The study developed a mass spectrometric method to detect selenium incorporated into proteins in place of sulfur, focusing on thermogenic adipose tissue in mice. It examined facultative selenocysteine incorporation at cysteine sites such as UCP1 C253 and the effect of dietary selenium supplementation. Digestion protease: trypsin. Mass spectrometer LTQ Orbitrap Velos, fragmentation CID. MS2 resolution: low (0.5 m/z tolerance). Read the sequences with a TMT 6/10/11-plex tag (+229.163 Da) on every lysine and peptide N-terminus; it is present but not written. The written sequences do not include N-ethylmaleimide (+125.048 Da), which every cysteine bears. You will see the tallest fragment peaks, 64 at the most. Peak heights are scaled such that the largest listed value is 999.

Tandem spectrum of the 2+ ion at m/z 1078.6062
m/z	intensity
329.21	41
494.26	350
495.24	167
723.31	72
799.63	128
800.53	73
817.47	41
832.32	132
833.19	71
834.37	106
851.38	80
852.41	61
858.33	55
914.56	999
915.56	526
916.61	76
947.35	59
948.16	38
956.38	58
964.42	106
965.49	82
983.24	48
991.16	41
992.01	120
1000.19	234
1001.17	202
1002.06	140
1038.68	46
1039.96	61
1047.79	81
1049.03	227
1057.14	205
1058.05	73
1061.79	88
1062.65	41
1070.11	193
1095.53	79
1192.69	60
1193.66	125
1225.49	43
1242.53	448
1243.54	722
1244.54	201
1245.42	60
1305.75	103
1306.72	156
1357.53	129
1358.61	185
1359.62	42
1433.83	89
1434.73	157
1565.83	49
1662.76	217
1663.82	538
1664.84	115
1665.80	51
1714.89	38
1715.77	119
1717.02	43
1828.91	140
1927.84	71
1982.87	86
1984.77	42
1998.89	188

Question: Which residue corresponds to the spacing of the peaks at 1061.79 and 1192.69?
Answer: It works out to 130.90, which fits methionine (M) (residue mass 131.04).

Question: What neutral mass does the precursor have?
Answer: The value is 2155.198 Da, the product of (m/z − 1.00728) and 2.

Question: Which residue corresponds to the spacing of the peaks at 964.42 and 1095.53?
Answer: The separation is 131.11, consistent with methionine (M) at residue mass 131.04.

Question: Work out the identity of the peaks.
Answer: 494.26 y4+ | 723.31 y7+ | 851.38 y8+ | 964.42 y9+ | 1095.53 y10+ | 1242.53 y11+ | 1357.53 y12+ | 1714.89 y13+ | 329.21 b1+ | 799.63 b3+ | 914.56 b4+ | 1061.79 b5+ | 1192.69 b6+ | 1305.75 b7+ | 1433.83 b8+ | 1662.76 b11+ | 992.01 b14++ | 834.37 y8-NH3+ | 947.35 y9-NH3+ | 1225.49 y11-NH3+ | 800.53 b3+ 13C | 915.56 b4+ 13C | 948.16 y9-NH3+ 13C | 965.49 y9+ 13C | 1062.65 b5+ 13C

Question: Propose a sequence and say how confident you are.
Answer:
#1 VIKDFMIQGGDFTAR 0.99